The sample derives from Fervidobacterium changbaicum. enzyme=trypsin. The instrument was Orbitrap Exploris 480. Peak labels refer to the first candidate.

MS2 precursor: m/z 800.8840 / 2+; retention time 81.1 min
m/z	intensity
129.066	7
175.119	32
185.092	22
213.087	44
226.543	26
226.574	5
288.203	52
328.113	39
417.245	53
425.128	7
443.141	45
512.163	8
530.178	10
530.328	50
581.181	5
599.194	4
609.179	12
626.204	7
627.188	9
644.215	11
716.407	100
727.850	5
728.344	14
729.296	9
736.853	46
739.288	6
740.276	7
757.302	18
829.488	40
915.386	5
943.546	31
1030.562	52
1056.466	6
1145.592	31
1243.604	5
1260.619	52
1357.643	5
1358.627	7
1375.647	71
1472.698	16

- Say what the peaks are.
  175.119 y1 +R; 288.203 y2 +I; 417.245 y3 +E; 530.328 y4 +I; 716.407 y5 +W; 829.488 y6 +L; 1030.562 y8 +SN; 1145.592 y9 +D; 1260.619 y10 +D; 1375.647 y11 +D; 1472.698 y12 +P; 736.853 y12^2; 129.066 b2 +GA; 1357.643 y11-H2O; 1358.627 y11-NH3; 727.850 y12-H2O^2; 728.344 y12-NH3^2; 185.092 int. PD-CO; 213.087 int. PD; 328.113 int. PDD; 443.141 int. PDDD; 644.215 int. PDDDSN

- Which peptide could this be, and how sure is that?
  GAPDDDSNLWIEIR
Probability correct: 0.99
Other candidates: none

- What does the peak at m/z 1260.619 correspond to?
  The identity of the m/z 1260.619 peak is y10: the last 10 residues (DDSNLWIEIR), charge 1+.

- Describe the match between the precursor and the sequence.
  That is an error of +0.3 ppm, since the calculated m/z is 800.8837.

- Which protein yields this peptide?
  Ig-like domain (Group 3) (CBS1_04245, A0ABX5QRR5), residues 384 to 397.

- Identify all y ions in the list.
  y1, y2, y3, y4, y5, y6, y8, y9, y10, y11 and y12.